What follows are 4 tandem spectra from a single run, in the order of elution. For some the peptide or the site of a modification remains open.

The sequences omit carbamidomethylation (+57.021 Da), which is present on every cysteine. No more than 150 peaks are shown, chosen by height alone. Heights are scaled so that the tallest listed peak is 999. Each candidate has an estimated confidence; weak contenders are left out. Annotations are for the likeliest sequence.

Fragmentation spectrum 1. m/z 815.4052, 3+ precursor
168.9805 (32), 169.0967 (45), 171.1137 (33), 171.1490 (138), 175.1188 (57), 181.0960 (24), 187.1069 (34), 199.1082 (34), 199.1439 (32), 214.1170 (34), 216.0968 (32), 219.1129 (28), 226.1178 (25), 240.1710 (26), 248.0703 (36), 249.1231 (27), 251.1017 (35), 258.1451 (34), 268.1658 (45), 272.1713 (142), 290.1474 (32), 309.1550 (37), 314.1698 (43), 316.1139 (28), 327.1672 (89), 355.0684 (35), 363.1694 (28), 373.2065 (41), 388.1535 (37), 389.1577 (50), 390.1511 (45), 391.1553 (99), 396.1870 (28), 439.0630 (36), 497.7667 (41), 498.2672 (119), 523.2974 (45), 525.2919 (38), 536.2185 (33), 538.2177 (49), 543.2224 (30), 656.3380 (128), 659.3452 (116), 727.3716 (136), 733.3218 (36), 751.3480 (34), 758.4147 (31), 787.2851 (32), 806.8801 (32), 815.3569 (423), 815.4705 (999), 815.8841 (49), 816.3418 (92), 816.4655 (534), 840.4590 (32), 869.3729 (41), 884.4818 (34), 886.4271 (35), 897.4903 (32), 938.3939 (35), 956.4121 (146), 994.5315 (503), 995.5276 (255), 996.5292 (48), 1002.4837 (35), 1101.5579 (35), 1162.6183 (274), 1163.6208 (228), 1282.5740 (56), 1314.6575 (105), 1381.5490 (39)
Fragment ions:
175.1188  y1
272.1713  y2
498.2672  y4
656.3380  y6
727.3716  y7
840.4590  y8
994.5315  y10
497.7667  y10(2+)
1162.6183  y12
169.0967  b2
956.4121  b10
1282.5740  b13
938.3939  b10-H2O
171.1137  internal GI
181.0960  internal TP-H2O
199.1082  internal TP
226.1178  internal QP
248.0703  internal SC
268.1658  internal PGI
309.1550  internal PTQ-H2O
327.1672  internal PTQ
995.5276  y10 M+1
996.5292  y10 M+2
1163.6208  y12 M+1
Leading candidate: PASTPSCSPAPTQPAPGIASAPEPR (prob. 90%)
Mods: only the fixed ones
Calculated monoisotopic mass: 2443.1802 Da

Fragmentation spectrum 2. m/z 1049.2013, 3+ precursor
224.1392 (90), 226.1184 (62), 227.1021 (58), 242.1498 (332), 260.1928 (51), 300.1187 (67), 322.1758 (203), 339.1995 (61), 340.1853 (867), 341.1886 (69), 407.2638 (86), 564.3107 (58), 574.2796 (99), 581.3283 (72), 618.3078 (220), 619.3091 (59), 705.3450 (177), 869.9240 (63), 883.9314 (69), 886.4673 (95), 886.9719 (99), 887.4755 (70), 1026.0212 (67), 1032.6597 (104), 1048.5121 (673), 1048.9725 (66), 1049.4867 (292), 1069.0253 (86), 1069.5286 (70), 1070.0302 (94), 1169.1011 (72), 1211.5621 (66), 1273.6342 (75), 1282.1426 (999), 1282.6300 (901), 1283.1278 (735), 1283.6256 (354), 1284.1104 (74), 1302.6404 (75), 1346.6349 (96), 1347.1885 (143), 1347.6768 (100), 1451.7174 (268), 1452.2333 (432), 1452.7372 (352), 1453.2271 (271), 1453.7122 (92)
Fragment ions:
618.3078  y6
705.3450  y7
1069.0253  y21(2+)
1169.1011  y23(2+)
1282.1426  y25(2+)
1346.6349  y26(2+)
1451.7174  y28(2+)
242.1498  b2
339.1995  b3
581.3283  b5
1273.6342  y25-NH3(2+)
224.1392  b2-H2O
322.1758  b3-NH3
564.3107  b5-NH3
1347.1885  b26-NH3(2+)
227.1021  internal EP
340.1853  internal PLE
341.1886  internal PLE M+1
619.3091  y6 M+1
1069.5286  y21(2+) M+1
1070.0302  y21(2+) M+2
Leading candidate: QLPLEPESLSGQVGPRPAPVQEESPSSEAK as its M+2 isotope (prob. 90%)
Mods: none
Calculated monoisotopic mass: 3142.5782 Da

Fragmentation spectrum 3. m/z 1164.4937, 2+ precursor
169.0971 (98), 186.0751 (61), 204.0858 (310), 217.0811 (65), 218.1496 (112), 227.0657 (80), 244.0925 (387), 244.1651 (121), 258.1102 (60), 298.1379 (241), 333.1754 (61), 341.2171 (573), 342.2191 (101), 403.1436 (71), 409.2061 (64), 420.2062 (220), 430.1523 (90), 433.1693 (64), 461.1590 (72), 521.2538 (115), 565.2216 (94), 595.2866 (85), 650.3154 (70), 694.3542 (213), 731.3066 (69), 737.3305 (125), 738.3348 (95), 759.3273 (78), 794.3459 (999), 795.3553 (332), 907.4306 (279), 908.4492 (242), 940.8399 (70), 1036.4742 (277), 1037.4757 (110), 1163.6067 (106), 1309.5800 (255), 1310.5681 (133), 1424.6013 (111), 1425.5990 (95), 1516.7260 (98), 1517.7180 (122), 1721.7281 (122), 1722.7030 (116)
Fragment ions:
218.1496  y2
333.1754  y3
420.2062  y4
521.2538  y5
737.3305  y7
794.3459  y8
907.4306  y9
1036.4742  y10
1309.5800  y13
1424.6013  y14
1721.7281  y17
169.0971  internal PA
217.0811  internal SE
298.1379  internal PAE
403.1436  internal GSEE
738.3348  y7 M+1
795.3553  y8 M+1
1037.4757  y10 M+1
1425.5990  y14 M+1
Leading candidate: S(+79.97)PLQTPAEDGSEELGSETSDAK (prob. 50%); SPLQT(+79.97)PAEDGSEELGSETSDAK (prob. 45%)
Same sequence; the site is what is uncertain.

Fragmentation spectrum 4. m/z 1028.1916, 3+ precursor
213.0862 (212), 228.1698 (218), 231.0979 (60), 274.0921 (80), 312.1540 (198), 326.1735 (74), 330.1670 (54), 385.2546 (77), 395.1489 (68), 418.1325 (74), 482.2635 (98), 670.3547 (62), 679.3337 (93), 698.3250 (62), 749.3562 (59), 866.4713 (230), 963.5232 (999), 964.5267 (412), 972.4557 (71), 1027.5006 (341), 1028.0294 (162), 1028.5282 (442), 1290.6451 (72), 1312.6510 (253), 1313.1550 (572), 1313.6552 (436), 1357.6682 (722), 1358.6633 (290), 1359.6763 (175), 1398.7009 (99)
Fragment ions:
385.2546  y3
866.4713  y8
963.5232  y9
482.2635  y9(2+)
1357.6682  y12
679.3337  y12(2+)
1312.6510  y24(2+)
231.0979  b2
330.1670  b3
213.0862  b2-H2O
312.1540  b3-H2O
698.3250  b13-H2O(2+)
228.1698  internal VK
395.1489  internal PCH
964.5267  y9 M+1
1313.1550  y24(2+) M+1
1313.6552  y24(2+) M+2
1358.6633  y12 M+1
1359.6763  y12 M+2
Leading candidate: ETVKPVEVEEGESVVLPCHPPPSAEPLR as its M+1 isotope (prob. 90%)
Mods: only the fixed ones
Calculated monoisotopic mass: 3080.5489 Da

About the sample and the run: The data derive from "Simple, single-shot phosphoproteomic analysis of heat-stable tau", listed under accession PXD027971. Species in the dataset: Macaca mulatta and Rattus norvegicus. The sample: material: dorsolateral prefrontal cortex; time: 25.3 years of age; age group: aged; extract: heat-stable fraction, total lysate (unenriched). Digestion of the proteins employed trypsin. Which instrument? Q Exactive.